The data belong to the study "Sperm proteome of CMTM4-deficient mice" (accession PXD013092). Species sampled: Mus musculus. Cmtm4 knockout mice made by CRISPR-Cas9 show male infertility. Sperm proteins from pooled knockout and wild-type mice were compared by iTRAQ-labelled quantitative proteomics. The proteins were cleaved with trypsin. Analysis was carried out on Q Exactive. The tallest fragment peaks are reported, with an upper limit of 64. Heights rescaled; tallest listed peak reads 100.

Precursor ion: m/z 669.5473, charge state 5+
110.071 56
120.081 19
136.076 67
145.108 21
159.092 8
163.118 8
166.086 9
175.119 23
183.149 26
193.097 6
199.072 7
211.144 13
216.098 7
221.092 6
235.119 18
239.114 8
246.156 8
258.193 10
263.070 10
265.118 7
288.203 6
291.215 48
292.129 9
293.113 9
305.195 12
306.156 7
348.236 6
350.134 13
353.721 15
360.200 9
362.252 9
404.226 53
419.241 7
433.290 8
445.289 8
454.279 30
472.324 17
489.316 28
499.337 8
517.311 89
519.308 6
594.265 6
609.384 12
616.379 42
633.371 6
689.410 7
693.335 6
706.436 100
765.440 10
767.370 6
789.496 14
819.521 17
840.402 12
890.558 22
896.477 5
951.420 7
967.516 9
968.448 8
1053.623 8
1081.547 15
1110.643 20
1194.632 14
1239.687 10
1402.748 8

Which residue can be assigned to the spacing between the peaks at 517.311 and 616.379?
Subtraction gives 99.068, which matches the residue mass of valine (V) (99.068).

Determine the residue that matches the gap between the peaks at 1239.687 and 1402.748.
The difference is 163.061, which corresponds to tyrosine (Y), residue mass 163.063.

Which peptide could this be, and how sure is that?
[iTRAQ4plex]-TTGIVM[Oxidation]DSGDGVTHTVPIYEGYALPHAILR 99%

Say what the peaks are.
| m/z | ion |
|---|---|
| 175.119 | y1 |
| 288.203 | y2 |
| 472.324 | y4 |
| 609.384 | y5 |
| 305.195 | y5^2 |
| 706.436 | y6 |
| 353.721 | y6^2 |
| 819.521 | y7 |
| 890.558 | y8 |
| 1053.623 | y9 |
| 1110.643 | y10 |
| 1239.687 | y11 |
| 1402.748 | y12 |
| 246.156 | b1 |
| 404.226 | b3 |
| 517.311 | b4 |
| 616.379 | b5 |
| 689.410 | y6-NH3 |
| 489.316 | a4 |
| 183.149 | int(PI-CO) |
| 193.097 | int(GY-CO) |
| 211.144 | int(PI) |
| 221.092 | int(GY) |
| 235.119 | int(PH) |
| 239.114 | int(TH) |
| 263.070 | int(M[Oxidation]D) |
| 265.118 | int(YE-CO) |
| 292.129 | int(GYA) |
| 293.113 | int(YE) |
| 306.156 | int(PHA) |
| 350.134 | int(YEG) |
| 419.241 | int(ALPH) |
| 110.071 | immonium H |
| 136.076 | immonium Y |
| 145.108 | whole tag |

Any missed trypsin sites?
The peptide contains none.

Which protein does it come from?
Actin, cytoplasmic 2 (Actg1, P63260), residues 148 to 177; it is shared, with other genes numbering 2.

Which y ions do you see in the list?
y1, y2, y4, y5, y6, y7, y8, y9, y10, y11 and y12.